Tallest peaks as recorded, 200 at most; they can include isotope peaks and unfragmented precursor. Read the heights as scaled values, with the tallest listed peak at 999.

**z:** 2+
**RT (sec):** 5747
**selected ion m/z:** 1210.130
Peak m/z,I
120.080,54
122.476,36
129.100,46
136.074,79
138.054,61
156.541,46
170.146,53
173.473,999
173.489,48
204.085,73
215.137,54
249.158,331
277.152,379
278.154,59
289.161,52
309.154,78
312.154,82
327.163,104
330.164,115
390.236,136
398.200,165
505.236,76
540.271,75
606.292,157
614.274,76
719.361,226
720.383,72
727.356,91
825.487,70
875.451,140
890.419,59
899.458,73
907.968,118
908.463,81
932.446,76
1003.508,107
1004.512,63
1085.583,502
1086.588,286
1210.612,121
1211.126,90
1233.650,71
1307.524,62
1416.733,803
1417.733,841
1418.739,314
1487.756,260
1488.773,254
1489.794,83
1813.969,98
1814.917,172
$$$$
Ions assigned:
289.16: y(2)
505.24: y(4)
606.29: y(5)
719.36: y(6)
875.45: y(8)
1085.58: y(10)
1416.73: y(13)
1487.76: y(14)
277.15: b(2)
390.24: b(3)
1003.51: b(9)
1813.97: b(17)
249.16: a(2)
215.14: int LT
309.15: int PTQ-18
312.15: int LTD-18
327.16: int PTQ
330.16: int LTD
398.20: int PTQA
120.08: Imm-F
136.07: Imm-Y
278.15: b(2) isotope
1004.51: b(9) isotope
1086.59: y(10) isotope
1417.73: y(13) isotope
1418.74: y(13) 2nd isotope
Interpretation: YILTDPTQAPSFPLGVLTSENR
Reliability: 90%
Modified residues: none | Elemental formula: C109H171N27O35 | Intensity explained: 65% | Bond coverage: 10 of 21

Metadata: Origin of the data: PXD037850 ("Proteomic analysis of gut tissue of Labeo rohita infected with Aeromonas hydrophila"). The sample originates from Labeo rohita. Sample details: material: intestine tissue; treatment: vehicle (PBS injection); time: 48 hours post infection. Digested with trypsin. Data were collected with HCD fragmentation on Orbitrap Fusion.